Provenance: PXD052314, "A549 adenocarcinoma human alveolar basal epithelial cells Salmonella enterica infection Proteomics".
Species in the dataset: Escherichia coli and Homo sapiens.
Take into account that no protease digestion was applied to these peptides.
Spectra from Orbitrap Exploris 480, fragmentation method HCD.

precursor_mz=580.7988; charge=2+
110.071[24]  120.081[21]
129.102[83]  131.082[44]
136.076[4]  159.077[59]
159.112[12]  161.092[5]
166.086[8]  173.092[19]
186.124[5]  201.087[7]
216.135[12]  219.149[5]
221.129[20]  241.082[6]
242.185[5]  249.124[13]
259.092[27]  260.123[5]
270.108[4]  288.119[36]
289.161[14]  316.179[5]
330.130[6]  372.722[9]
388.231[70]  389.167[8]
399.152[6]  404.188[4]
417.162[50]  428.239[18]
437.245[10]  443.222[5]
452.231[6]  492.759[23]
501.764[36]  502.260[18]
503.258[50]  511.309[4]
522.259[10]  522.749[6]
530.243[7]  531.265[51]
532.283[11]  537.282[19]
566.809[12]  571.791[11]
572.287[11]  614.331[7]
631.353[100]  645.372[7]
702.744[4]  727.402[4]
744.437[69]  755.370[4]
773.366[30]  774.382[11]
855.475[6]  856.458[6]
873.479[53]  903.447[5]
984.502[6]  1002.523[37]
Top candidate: SAEEIKDNRV [99%]
Modified residues: none | Mass error: -0.2 ppm | Bonds covered: 8 of 9 | Protein match: Copine-3 (CPNE3, O75131) | Location: 131-140 | Protein's organism: Homo sapiens | Observed mass: 1159.583 Da | Order taken from the database: N8-R9
Assigned peaks:
110.071[24] [unknown]  120.081[21] [unknown]
129.102[83] [unknown]  131.082[44] [a2]
136.076[4] [unknown]  159.077[59] [b2]
159.112[12] [unknown]  161.092[5] [unknown]
166.086[8] [unknown]  173.092[19] [internal AE-CO]
186.124[5] [unknown]  201.087[7] [internal AE]
216.135[12] [unknown]  219.149[5] [unknown]
221.129[20] [unknown]  241.082[6] [internal EE-H2O]
242.185[5] [internal IK]  249.124[13] [unknown]
259.092[27] [internal EE]  260.123[5] [a3]
270.108[4] [b3-H2O]  288.119[36] [b3]
289.161[14] [unknown]  316.179[5] [y5^2]
330.130[6] [internal AEE]  372.722[9] [y6^2]
388.231[70] [y3]  389.167[8] [a4]
399.152[6] [b4-H2O]  404.188[4] [unknown]
417.162[50] [b4]  428.239[18] [y7-H2O^2]
437.245[10] [y7^2]  443.222[5] [unknown]
452.231[6] [unknown]  492.759[23] [y8-H2O^2]
501.764[36] [y8^2]  502.260[18] [unknown]
503.258[50] [y4]  511.309[4] [unknown]
522.259[10] [b9^2]  522.749[6] [unknown]
530.243[7] [b5]  531.265[51] [unknown]
532.283[11] [unknown]  537.282[19] [y9^2]
566.809[12] [unknown]  571.791[11] [p-H2O^2]
572.287[11] [p-NH3^2]  614.331[7] [y5-NH3]
631.353[100] [y5]  645.372[7] [unknown]
702.744[4] [unknown]  727.402[4] [unknown]
744.437[69] [y6]  755.370[4] [unknown]
773.366[30] [b7]  774.382[11] [unknown]
855.475[6] [y7-H2O]  856.458[6] [y7-NH3]
873.479[53] [y7]  903.447[5] [unknown]
984.502[6] [y8-H2O]  1002.523[37] [y8]